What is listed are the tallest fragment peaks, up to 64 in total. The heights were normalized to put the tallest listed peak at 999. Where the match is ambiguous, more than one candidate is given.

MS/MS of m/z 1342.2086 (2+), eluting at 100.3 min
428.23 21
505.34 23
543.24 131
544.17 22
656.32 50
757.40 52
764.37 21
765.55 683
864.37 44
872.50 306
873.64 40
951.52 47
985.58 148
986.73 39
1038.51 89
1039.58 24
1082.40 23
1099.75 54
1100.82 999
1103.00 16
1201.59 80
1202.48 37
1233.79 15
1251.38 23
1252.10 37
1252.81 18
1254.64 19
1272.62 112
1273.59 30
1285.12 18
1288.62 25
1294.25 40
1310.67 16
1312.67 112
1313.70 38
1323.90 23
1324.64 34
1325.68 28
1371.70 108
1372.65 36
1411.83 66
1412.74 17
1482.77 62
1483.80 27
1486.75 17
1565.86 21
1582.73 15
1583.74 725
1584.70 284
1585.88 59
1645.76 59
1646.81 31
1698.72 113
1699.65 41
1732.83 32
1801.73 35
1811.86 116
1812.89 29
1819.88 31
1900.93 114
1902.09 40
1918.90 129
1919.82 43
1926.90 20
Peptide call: (tmt)-VVDLTDIDPDVAYSSVPYEK(tmt)
Confidence in the match: 99%
Modified residues: a TMT 6/10/11-plex tag on the N-terminus and a TMT 6/10/11-plex tag on K20 | Formula: C116[13C]8H193N23[15N]2O40 | Calculated mass: 2682.4046 Da | Precursor error: -0.7 ppm | Matched intensity: 75% | Backbone bonds with an ion: 16 of 19 | Measured neutral mass: 2682.403 Da | Peptide ends: one end was not made by the enzyme
Fragment ions: 505.34 = y(2)+ | 765.55 = y(4)+ | 864.37 = y(5)+ | 951.52 = y(6)+ | 1038.51 = y(7)+ | 1201.59 = y(8)+ | 1272.62 = y(9)+ | 1371.70 = y(10)+ | 1486.75 = y(11)+ | 1583.74 = y(12)+ | 1698.72 = y(13)+ | 1811.86 = y(14)+ | 1926.90 = y(15)+ | 428.23 = b(2)+ | 543.24 = b(3)+ | 656.32 = b(4)+ | 757.40 = b(5)+ | 872.50 = b(6)+ | 985.58 = b(7)+ | 1312.67 = b(10)+ | 1411.83 = b(11)+ | 1482.77 = b(12)+ | 1645.76 = b(13)+ | 1732.83 = b(14)+ | 1819.88 = b(15)+ | 1918.90 = b(16)+ | 1254.64 = y(9)-H2O+ | 1565.86 = y(12)-H2O+ | 1801.73 = b(15)-H2O+ | 1900.93 = b(16)-H2O+ | 544.17 = b(3)+ isotope | 873.64 = b(6)+ isotope | 986.73 = b(7)+ isotope | 1039.58 = y(7)+ isotope | 1202.48 = y(8)+ isotope | 1273.59 = y(9)+ isotope | 1313.70 = b(10)+ isotope | 1372.65 = y(10)+ isotope | 1412.74 = b(11)+ isotope | 1483.80 = b(12)+ isotope | 1584.70 = y(12)+ isotope | 1646.81 = b(13)+ isotope | 1699.65 = y(13)+ isotope | 1812.89 = y(14)+ isotope | 1902.09 = b(16)-H2O+ isotope | 1919.82 = b(16)+ isotope

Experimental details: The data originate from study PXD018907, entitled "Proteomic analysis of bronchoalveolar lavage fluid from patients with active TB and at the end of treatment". Source organism: Homo sapiens. The sample: material: bronchoalveolar lavage fluid supernatant; mixed groups: active TB pretreatment and end of treatment in one TMT set; extract: albumin and IgG depleted, C18 StageTip fractionated peptides; fraction: fraction 5. The proteins were cleaved with trypsin. Instrument: Orbitrap Fusion Lumos, CID. The fragment scans are low resolution (about ±0.5 m/z).